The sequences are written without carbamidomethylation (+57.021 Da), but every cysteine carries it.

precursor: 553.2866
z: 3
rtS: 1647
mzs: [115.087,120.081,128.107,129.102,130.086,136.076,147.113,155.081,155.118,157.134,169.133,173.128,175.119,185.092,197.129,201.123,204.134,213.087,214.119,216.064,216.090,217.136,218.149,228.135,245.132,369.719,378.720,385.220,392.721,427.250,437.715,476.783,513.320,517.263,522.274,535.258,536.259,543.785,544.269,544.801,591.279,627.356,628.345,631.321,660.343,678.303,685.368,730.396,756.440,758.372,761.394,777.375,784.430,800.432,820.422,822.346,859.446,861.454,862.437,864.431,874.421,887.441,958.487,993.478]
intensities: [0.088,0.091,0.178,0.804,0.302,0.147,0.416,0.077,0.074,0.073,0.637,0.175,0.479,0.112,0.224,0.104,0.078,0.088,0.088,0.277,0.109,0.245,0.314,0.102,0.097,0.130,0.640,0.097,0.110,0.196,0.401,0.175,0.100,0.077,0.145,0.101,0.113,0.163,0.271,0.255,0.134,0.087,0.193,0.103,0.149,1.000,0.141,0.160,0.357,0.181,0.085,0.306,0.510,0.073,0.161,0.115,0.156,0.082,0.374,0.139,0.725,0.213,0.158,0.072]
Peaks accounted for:
- y6, 678.303
- y8, 874.421
- b7, 784.430
- y1, 175.119
- y8^2+, 437.715
- a7, 756.440
- y7, 777.375
- b5, 628.345
- b6, 685.368
- y5, 591.279
- b7^2+, 392.721
- b4, 513.320
- b3, 385.220
Best hit: RLDKDGVPVSSEAER (very high, 99%)
Molecular formula: C68H116N22O26 | Calculated mass: 1656.8431 Da | Precursor error: -3.1 ppm | Share of listed intensity explained: 32% | Bonds covered: 9 of 14 | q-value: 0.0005 | Protein match: Endoplasmic reticulum-Golgi intermediate compartment protein 3 (Ergic3, Q9CQE7) | Position in protein: 107-121 | Order taken from the database: R1-D3, S11-E14
Likely also present: SRVGLGGMEAK, charge 2, m/z 552.80; its peaks: y1 147.113, y2 218.149, y5 535.258, b7 627.356, y9 861.454, b9 887.441

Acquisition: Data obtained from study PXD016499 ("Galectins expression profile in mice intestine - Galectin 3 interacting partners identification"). Sample origin: Mus musculus. The sample: strain: C57BL/6; material: jejunum enterocytes. The protease used was trypsin. Fragmentation technique: HCD.